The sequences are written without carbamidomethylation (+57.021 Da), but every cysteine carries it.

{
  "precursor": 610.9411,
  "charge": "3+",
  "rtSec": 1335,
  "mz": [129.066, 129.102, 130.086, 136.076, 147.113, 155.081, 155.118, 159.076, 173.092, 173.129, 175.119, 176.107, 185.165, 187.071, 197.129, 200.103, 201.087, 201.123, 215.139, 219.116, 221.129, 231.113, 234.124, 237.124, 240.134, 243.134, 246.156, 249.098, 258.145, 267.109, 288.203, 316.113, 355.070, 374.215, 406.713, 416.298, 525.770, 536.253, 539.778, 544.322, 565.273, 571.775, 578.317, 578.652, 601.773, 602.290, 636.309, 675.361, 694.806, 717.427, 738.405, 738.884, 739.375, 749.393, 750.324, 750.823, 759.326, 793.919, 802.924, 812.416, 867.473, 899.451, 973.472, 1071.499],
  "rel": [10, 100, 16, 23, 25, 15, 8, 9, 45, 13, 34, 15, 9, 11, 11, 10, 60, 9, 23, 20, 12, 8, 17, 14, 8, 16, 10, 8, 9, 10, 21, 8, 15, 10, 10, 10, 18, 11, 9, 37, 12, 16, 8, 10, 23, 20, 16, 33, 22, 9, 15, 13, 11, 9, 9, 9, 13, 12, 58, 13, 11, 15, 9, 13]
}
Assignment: AEIEGEMGDSHMGLQAR
Confidence in the match: very high, 99%
Elemental formula: C73H119N23O28S2; Monoisotopic mass: 1829.8036 Da; Share of listed intensity explained: 34%; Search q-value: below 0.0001; Protein: Protein RecA (recA, B6ENH8); Residues: 152-168; Measured neutral mass: 1829.801 Da; Order not shown by the fragments: A1-E2, G5-E6, G8-D9, G13-L14
Matched peaks: y1 (175.119), y2 (246.156), y3 (374.215), y5 (544.322), y6 (675.361), y7 (812.416), y7++ (406.713), y8 (899.451), y10 (1071.499), y10++ (536.253), y11++ (601.773), y13++ (694.806), y14++ (759.326), b2 (201.087), y14-H2O++ (750.324), a2 (173.092), int(EGE) (316.113), y14-H2O++ isotope (750.823)

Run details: This one is from Aliivibrio salmonicida LFI1238. The digest was prepared with trypsin. Data were collected with HCD fragmentation on Q Exactive.